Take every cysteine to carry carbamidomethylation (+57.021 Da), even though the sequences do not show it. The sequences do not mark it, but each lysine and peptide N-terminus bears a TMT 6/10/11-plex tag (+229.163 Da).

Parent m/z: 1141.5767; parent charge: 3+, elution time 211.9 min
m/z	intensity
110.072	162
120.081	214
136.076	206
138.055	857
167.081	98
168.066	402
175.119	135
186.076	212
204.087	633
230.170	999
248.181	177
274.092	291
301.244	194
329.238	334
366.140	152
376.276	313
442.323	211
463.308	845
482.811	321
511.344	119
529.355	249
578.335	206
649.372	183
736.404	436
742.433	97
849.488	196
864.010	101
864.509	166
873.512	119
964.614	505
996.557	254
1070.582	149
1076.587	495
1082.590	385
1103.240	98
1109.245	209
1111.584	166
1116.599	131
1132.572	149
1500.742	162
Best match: VLSPLRS[+79.9663]PPLLGSES[+79.9663]PYEDFLSADSK, 0.80; else VLSPLRS[+79.9663]PPLLGS[+79.9663]ESPYEDFLSADSK, 0.15
Too few site-determining ions to place the modification firmly.
Protein: Microtubule-associated protein 1B (Map1b, P14873); Protein's organism: Mus musculus
Assigned peaks under the best match: 230.170 tag ion, 463.308 y2, 964.614 b7-H3PO4, 736.404 y5, 329.238 b1, 482.811 b7-H3PO4++, 376.276 y1, 996.557 y7, 529.355 b3, 120.081 Imm-F, 442.323 b2, 578.335 y3, 136.076 Imm-Y, 849.488 y6, 301.244 a1, 649.372 y4, 1111.584 y8, 1500.742 y11, 511.344 b3-H2O

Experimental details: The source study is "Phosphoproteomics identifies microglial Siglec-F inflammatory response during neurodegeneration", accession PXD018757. Material from Mus musculus was analysed. Sample conditions: method: TMT labelled, phosphopeptide enrichment, LC-MS/MS. The peptides result from digestion with trypsin. Fragmentation was carried out by HCD.